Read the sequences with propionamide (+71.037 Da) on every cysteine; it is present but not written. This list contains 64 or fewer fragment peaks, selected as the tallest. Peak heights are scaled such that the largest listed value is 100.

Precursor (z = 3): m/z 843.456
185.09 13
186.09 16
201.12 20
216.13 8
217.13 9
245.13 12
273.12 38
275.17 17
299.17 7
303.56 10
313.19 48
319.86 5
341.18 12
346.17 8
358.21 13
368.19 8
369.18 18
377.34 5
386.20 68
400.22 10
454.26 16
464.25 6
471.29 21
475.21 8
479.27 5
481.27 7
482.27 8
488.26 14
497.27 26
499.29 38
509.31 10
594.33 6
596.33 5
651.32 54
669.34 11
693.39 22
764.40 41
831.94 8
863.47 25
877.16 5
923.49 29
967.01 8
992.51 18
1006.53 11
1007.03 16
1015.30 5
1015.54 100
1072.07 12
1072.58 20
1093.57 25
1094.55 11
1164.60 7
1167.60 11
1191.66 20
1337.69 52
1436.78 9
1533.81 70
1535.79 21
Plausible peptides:
  LSGQLPSPSKPVPFTEVLYNAQR 0.99
Modified residues: none; Formula: C115H182N30O34; Intensity explained: 83%; Backbone bonds with an ion: 13 of 22; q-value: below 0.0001; From protein: Protein HP-20 homolog (Q2KIT0); Protein positions: 75-97; Protein's organism: Bos taurus; Neutral mass: 2527.346 Da; Residues whose order the peaks leave open: L1-S2, G3-Q4, P8-K10, P11-V12, P13-F14, N20-R23
Fragment assignments:
185.09 → int(PS)
186.09 → int(GQ)
201.12 → b2
216.13 → int(SK)
217.13 → int(PF-CO)
245.13 → int(PF)
273.12 → int(SGQ)
299.17 → int(GQL)
313.19 → int(PSK)
346.17 → int(PFT)
358.21 → a4
368.19 → b4-H2O
369.18 → b4-NH3
386.20 → b4
400.22 → int(SPSK)
471.29 → a5
475.21 → int(PFTE)
481.27 → b5-H2O
482.27 → b5-NH3
488.26 → y4
497.27 → int(PSPSK)
499.29 → b5
509.31 → int(PSKPV)
596.33 → b6
651.32 → y5
669.34 → y11++
764.40 → y6
863.47 → y7
923.49 → y16++
967.01 → y17++
992.51 → y8
1006.53 → y18-H2O++
1007.03 → y18-NH3++
1015.54 → y18++
1072.07 → y19++
1093.57 → y9
1164.60 → y21++
1191.66 → b12
1337.69 → y11
1533.81 → y13

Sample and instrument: Sample source (organism): Bos taurus. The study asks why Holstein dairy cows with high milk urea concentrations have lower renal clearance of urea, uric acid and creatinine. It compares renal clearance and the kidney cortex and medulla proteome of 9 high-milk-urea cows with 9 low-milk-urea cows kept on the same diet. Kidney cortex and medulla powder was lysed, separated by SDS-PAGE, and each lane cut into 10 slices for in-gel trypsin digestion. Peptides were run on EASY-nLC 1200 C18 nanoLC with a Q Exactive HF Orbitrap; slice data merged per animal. Recorded for this sample: strain: German Holstein; material: kidney cortex and medulla; medium: total mixed ration, 15% crude protein. The peptides result from digestion with trypsin. The peptides were measured on Q Exactive HF.